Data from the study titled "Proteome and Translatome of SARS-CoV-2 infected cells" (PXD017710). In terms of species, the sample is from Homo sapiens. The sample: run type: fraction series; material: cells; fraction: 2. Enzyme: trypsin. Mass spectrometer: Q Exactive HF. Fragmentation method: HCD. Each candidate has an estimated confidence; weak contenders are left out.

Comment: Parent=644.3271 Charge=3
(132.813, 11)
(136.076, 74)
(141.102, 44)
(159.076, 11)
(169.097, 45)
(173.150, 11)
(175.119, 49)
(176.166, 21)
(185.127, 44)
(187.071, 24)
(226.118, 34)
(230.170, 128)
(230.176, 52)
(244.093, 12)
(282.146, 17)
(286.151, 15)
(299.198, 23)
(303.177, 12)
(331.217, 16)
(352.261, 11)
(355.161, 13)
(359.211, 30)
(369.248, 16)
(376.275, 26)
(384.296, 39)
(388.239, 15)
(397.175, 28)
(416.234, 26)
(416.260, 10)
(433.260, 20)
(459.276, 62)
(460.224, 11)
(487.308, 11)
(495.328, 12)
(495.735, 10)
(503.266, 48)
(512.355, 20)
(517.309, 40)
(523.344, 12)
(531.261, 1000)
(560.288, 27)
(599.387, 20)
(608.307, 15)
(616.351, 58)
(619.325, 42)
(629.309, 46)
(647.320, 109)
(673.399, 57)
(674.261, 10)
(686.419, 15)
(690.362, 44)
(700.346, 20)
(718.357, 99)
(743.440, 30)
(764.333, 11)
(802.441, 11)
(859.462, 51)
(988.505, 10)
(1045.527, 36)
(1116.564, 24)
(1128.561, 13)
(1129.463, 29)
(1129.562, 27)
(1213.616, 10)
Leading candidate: [+229.1629]-SADGSAPAGEGEGVTLQR (almost certain, 99%)
Mods: a TMT 6/10/11-plex tag on the N-terminus
Molecular formula: C76[13C]4H132N23[15N]O31
Monoisotopic mass: 1929.9595 Da
Mass error: -0.0 ppm
Cleavages seen: 15 of 17
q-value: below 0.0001
Taxon: Homo sapiens
Labelled peaks: {"175.119": "y1", "303.177": "y2", "416.260": "y3", "517.309": "y4", "673.399": "y6", "802.441": "y7", "859.462": "y8", "988.505": "y9", "1045.527": "y10", "1116.564": "y11", "1213.616": "y12", "388.239": "b2", "503.266": "b3", "560.288": "b4", "647.320": "b5", "718.357": "b6", "286.151": "y2-NH3", "629.309": "b5-H2O", "700.346": "b6-H2O", "619.325": "a5", "690.362": "a6", "226.118": "internal PAG", "244.093": "internal ADG", "355.161": "internal PAGE", "230.170": "cleaved tag"}